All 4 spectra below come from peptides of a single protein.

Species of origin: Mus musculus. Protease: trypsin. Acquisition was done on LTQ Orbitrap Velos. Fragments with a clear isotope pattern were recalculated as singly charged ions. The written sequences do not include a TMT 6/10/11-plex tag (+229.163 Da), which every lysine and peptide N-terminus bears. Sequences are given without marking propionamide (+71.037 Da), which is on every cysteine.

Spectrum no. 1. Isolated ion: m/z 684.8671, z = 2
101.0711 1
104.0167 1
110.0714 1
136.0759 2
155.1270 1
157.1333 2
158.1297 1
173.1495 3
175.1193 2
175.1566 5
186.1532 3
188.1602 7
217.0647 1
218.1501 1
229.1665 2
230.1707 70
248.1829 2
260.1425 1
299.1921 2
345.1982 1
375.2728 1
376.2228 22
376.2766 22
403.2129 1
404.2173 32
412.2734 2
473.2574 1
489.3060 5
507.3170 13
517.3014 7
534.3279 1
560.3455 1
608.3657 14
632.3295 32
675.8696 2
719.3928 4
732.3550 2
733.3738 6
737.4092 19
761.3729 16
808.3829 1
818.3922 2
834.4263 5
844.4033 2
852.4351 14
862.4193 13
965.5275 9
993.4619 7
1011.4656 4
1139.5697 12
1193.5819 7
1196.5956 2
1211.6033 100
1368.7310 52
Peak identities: {"tag ion": 230.1707, "a1": 376.2228, "y1": 376.2766, "b1": 404.2173, "a2": 489.3060, "y2": 507.3170, "b2": 517.3014, "y3": 608.3657, "b3": 632.3295, "parent-H2O²⁺": 675.8696, "y4-H2O": 719.3928, "a4": 733.3738, "y4": 737.4092, "b4": 761.3729, "y5-H2O": 834.4263, "b5-H2O": 844.4033, "y5": 852.4351, "b5": 862.4193, "y6": 965.5275, "b6": 993.4619, "parent": 1368.7310}
Best candidate: CIDETMK (confidence 0.99)

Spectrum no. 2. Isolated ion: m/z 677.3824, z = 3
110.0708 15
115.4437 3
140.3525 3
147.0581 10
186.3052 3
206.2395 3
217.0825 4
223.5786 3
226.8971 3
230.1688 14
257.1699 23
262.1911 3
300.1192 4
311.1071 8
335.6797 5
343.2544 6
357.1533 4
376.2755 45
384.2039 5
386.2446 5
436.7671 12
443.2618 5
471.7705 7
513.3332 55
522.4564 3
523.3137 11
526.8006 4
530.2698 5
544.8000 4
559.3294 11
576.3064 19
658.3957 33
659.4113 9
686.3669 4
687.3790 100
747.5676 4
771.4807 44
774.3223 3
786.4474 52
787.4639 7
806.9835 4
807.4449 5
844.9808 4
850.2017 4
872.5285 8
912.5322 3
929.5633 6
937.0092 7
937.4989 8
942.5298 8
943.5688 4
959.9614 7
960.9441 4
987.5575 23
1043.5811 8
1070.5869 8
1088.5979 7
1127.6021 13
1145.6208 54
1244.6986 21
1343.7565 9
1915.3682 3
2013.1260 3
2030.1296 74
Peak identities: {"imm(H)": 110.0708, "int(SE)": 217.0825, "tag ion": 230.1688, "y2²⁺": 257.1699, "y3-NH3²⁺": 335.6797, "b1": 343.2544, "y1": 376.2755, "y5²⁺": 443.2618, "y6²⁺": 471.7705, "y2": 513.3332, "b3": 559.3294, "b4": 658.3957, "y3": 687.3790, "b5": 771.4807, "y4": 786.4474, "b6": 872.5285, "y6": 942.5298, "b7": 987.5575, "y7": 1043.5811, "b8-H2O": 1070.5869, "b8": 1088.5979, "b9-H2O": 1127.6021, "b9": 1145.6208, "b10": 1244.6986, "b11": 1343.7565, "parent": 2030.1296}
Best candidate: LSEVITDTGVVCHK (confidence 0.99)

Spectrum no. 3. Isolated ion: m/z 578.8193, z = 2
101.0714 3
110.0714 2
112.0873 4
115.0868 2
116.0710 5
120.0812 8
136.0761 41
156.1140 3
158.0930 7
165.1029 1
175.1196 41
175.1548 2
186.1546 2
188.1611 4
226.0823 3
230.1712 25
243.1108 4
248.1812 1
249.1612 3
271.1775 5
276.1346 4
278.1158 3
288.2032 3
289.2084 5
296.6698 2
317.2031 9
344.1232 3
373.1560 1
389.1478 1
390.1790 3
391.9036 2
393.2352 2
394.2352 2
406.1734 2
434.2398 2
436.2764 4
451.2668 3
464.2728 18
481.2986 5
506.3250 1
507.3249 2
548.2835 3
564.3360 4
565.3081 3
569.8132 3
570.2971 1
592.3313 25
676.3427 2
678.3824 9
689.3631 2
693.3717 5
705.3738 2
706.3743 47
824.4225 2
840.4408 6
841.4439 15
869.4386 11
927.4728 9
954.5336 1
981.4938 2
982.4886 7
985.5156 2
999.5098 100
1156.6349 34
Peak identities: {"imm(Q)": 101.0714, "imm(R-NH3)": 112.0873, "imm(F)": 120.0812, "imm(Y)": 136.0761, "y1-NH3": 158.0930, "y1": 175.1196, "tag ion": 230.1712, "int(QN)": 243.1108, "y2-NH3": 271.1775, "int(FQ)": 276.1346, "int(NY)": 278.1158, "y2": 288.2032, "a1": 289.2084, "b1": 317.2031, "int(FQN)": 390.1790, "int(QNY)": 406.1734, "y3-NH3": 434.2398, "a2": 436.2764, "y3": 451.2668, "b2": 464.2728, "y4-NH3": 548.2835, "a3": 564.3360, "y4": 565.3081, "parent-H2O²⁺": 569.8132, "b3": 592.3313, "y5-NH3": 676.3427, "a4": 678.3824, "y5": 693.3717, "b4": 706.3743, "y6": 840.4408, "a5": 841.4439, "b5": 869.4386, "parent": 1156.6349}
Best candidate: SFQNYIR (confidence 0.99)

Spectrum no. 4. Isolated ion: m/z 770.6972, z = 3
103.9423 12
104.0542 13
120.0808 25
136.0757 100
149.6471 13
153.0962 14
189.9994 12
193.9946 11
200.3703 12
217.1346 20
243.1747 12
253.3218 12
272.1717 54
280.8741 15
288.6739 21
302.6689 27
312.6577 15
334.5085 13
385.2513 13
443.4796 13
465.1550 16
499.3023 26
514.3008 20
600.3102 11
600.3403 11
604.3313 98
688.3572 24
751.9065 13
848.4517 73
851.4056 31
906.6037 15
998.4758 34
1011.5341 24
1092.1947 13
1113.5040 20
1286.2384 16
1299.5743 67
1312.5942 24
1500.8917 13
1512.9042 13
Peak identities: {"imm(F)": 120.0808, "imm(Y)": 136.0757, "y2": 272.1717, "y3": 385.2513, "y4": 514.3008, "b3": 604.3313, "y5": 688.3572, "b5": 848.4517, "y6": 851.4056, "y7": 998.4758, "b6": 1011.5341, "y8": 1113.5040, "y10": 1299.5743, "b9": 1312.5942}
Best candidate: SLCPFYGEDFYCEIPR (confidence 0.99)

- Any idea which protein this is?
  Ras GTPase-activating protein 3 (Rasa3, Q60790).

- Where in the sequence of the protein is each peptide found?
  SLCPFYGEDFYCEIPR (56-71), LSEVITDTGVVCHK (133-146), CIDETMK (379-385), SFQNYIR (818-824).

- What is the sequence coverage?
  They cover 5% of the protein, 44 of its 834 residues.